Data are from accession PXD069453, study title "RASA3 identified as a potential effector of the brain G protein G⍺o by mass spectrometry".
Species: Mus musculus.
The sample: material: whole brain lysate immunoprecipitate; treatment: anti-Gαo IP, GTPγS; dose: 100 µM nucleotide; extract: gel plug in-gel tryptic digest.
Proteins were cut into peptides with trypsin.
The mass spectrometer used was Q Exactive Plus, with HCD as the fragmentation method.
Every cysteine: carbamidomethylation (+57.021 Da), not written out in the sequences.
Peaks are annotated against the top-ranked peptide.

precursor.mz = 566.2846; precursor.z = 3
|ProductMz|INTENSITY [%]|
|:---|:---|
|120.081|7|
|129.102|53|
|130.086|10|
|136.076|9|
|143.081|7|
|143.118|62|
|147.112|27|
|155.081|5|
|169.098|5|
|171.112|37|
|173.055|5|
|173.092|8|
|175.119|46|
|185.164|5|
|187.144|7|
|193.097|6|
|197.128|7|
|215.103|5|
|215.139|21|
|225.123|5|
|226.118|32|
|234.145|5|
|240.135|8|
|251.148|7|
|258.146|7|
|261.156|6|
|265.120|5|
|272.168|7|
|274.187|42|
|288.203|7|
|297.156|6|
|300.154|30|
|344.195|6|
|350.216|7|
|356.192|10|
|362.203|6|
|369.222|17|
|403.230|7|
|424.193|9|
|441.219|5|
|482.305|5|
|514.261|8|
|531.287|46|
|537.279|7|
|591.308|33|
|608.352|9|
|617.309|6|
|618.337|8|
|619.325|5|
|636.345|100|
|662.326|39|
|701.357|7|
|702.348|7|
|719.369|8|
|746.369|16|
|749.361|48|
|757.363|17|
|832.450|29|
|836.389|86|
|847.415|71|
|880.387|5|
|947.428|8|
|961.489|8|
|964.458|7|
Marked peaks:
169.098  int(AP)
175.119  y1
185.164  a2
226.118  int(PQ)
251.148  int(LH)
274.187  y2
297.156  int(QAP)
350.216  b3
403.230  y3
424.193  int(HSQA)
514.261  y4-NH3
531.287  y4
608.352  a6
618.337  b6-H2O
619.325  b6-NH3
636.345  b6
662.326  y5
749.361  y6
836.389  y7
947.428  y8-NH3
964.458  y8
Matches:
1. VLHSQAPQSSMQEVR, secure, 99%
Theoretical neutral mass: 1695.8363 Da; Mass error: -2.5 ppm; Intensity explained: 46%; Bond coverage: 10 of 14; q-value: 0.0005; From protein: AarF domain-containing protein kinase 1 (Adck1, Q9D0L4); Precursor neutral mass: 1695.832 Da; Order not shown by the fragments: V1-H3, S4-A6